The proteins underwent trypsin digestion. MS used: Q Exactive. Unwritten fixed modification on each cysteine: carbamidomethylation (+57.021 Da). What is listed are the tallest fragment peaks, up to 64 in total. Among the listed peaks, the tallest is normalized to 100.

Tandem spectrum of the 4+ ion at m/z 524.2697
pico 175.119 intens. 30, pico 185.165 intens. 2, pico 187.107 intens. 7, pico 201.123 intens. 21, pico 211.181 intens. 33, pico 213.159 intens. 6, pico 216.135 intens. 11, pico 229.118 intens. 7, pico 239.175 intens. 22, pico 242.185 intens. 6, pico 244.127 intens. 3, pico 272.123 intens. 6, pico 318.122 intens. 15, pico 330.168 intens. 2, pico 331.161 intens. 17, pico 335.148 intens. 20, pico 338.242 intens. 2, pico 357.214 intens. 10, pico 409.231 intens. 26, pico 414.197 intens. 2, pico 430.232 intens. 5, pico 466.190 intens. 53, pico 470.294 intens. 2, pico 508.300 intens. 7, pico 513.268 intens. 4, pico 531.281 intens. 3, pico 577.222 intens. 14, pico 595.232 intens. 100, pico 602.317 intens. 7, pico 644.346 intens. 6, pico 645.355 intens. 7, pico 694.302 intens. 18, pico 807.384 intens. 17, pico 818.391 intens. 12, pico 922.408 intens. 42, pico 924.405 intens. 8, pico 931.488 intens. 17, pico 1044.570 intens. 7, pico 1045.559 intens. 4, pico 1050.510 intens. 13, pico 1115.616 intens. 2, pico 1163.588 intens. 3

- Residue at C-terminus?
  Arginine (R)

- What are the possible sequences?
  SKDVTATDILKDLVEMCR
Confidence: very high, 99%

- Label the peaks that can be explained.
  y1 175.119; y2 335.148; y3 466.190; y4 595.232; y5 694.302; y6 807.384; y7 922.408; y8 1050.510; y9 1163.588; b2 216.135; b3 331.161; b4 430.232; b5 531.281; b6 602.317; b8 818.391; b9 931.488; b10 1044.570; b12(2+) 644.346; y2-17 318.122; y4-18 577.222; b5-18 513.268; int. LV-28 185.165; int. VT 201.123; int. LV 213.159; int. DI 229.118; int. LK 242.185; int. KD 244.127; int. TDI 330.168; int. LKD 357.214

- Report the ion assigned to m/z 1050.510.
  Ion y8 is the peak at m/z 1050.510: the last 8 residues (KDLVEMCR), charge 1+.

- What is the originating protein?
  Vacuolar protein sorting-associated protein 35C (VPS35C, A8R7K9), residues 115 to 132 (other genes whose proteins hold it: 2).

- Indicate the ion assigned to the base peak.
  It is y4 at m/z 595.232: the last 4 residues (EMCR), charge 1+.